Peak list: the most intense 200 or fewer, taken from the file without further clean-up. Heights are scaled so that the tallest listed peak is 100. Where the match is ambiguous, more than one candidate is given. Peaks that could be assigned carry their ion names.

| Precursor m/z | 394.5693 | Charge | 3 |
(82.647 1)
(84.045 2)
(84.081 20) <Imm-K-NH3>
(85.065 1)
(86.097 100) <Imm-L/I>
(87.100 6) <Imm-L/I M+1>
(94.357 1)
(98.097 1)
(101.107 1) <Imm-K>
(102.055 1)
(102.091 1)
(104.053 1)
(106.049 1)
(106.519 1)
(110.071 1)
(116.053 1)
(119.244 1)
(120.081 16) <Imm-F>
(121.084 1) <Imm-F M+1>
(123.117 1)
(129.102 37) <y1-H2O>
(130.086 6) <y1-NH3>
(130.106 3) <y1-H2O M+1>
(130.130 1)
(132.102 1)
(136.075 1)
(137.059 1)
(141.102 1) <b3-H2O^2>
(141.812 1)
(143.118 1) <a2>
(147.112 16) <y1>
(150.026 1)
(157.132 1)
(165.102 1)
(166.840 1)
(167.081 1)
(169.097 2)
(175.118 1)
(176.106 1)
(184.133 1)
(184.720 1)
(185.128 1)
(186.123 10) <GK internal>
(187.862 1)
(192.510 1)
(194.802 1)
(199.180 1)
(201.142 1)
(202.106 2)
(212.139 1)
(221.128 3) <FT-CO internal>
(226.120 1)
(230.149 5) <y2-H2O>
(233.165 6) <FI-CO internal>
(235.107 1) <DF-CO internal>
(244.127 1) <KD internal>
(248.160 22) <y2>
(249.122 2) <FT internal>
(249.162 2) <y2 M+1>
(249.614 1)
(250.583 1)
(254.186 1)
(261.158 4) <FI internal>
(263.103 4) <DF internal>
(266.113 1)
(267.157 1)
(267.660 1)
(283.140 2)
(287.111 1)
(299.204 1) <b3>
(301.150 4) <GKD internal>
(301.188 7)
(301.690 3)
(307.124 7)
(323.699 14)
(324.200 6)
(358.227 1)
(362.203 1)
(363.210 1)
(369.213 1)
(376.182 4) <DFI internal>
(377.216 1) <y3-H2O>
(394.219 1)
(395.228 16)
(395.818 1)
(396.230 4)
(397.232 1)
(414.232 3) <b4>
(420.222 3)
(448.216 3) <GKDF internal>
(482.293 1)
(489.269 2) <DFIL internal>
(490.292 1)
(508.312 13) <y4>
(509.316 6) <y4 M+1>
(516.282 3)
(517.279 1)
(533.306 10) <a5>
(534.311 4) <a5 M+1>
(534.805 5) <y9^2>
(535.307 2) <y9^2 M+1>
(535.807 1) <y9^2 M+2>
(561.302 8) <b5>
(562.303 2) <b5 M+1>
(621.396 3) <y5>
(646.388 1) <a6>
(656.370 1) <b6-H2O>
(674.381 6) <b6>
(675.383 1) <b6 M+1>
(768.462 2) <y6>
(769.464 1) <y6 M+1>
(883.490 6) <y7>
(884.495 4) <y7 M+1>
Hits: {"IGKDFILFTK": 0.99}
Mods: none | Formula: C58H92N12O14 | Monoisotopic mass: 1180.6856 Da | Intensity explained: 77% | Cleavages seen: 7 of 9 | Precursor neutral mass: 1180.686 Da

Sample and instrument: The sample under study is from Homo sapiens. The sample: strain: K562; treatment: none (nuclear proteome); extract: nuclear extract, FASP digest; method: label-free, UPS2 spike-in. The digestion used trypsin. The fragments were produced by HCD.